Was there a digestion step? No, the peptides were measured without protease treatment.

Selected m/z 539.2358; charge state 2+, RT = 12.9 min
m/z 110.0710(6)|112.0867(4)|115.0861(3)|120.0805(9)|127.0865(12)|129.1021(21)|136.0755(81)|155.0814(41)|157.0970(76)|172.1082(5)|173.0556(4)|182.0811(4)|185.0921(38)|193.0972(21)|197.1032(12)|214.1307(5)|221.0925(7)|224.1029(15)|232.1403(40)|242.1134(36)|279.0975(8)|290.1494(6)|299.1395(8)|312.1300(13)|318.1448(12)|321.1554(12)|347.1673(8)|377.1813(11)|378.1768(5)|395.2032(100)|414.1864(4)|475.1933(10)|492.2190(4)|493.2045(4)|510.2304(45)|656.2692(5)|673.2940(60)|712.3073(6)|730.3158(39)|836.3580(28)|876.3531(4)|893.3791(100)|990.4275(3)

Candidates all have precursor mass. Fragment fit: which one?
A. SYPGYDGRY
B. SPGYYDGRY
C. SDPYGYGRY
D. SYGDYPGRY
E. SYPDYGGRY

Option B. How many b and y ions does each candidate match? 7 for A, 9 for B, 3 for C, 4 for D and 5 for E.

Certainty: 0.99
Peak labels: 182.08 is y1, 395.20 is y3, 510.23 is y4, 673.29 is y5, 836.36 is y6, 893.38 is y7, 990.43 is y8, 185.09 is b2, 242.11 is b3, 321.16 is y2-NH3, 378.18 is y3-NH3, 492.22 is y4-H2O, 493.20 is y4-NH3, 656.27 is y5-NH3, 876.35 is y7-NH3, 224.10 is b3-H2O, 157.10 is a2, 127.09 is internal PG-CO, 155.08 is internal PG, 173.06 is internal DG, 193.10 is internal GY-CO, 214.13 is internal GR, 221.09 is internal GY, 279.10 is internal YD, 318.14 is internal PGY, 112.09 is immonium R-NH3, 136.08 is immonium Y